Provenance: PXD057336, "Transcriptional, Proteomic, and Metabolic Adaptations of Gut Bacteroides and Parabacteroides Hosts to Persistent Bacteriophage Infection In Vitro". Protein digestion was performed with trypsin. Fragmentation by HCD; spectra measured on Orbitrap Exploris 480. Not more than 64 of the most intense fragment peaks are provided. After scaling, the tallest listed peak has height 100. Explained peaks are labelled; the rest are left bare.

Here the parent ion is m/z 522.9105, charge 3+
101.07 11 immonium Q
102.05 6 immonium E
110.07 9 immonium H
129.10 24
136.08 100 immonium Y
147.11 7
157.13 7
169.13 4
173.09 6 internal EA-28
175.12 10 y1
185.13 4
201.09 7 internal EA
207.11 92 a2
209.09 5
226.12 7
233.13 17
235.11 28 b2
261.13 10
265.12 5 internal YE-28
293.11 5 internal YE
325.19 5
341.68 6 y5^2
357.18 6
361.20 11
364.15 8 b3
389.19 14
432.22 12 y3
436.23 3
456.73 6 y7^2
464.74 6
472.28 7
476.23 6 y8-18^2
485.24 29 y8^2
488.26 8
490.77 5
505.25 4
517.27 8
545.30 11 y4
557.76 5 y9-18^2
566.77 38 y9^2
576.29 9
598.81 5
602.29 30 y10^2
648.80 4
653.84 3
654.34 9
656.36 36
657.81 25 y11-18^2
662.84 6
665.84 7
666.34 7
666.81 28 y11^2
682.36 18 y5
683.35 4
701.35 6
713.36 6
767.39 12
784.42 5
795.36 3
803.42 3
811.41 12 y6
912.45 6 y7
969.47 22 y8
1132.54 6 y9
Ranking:
1) AYEAYGTEHIQER (0.99)
Modifications: none | Chemical formula: C68H99N19O24 | Bonds covered: 10 of 12 | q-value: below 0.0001 | Species: Bacteroides intestinalis | Measured neutral mass: 1565.710 Da
Likely also present: M[+15.9949]LQPSPVEK, 2+, precursor 522.77. Ions: y1 = 147.11, b2 = 261.13, b3 = 389.19, y4 = 472.28, y6 = 656.36, y7 = 784.42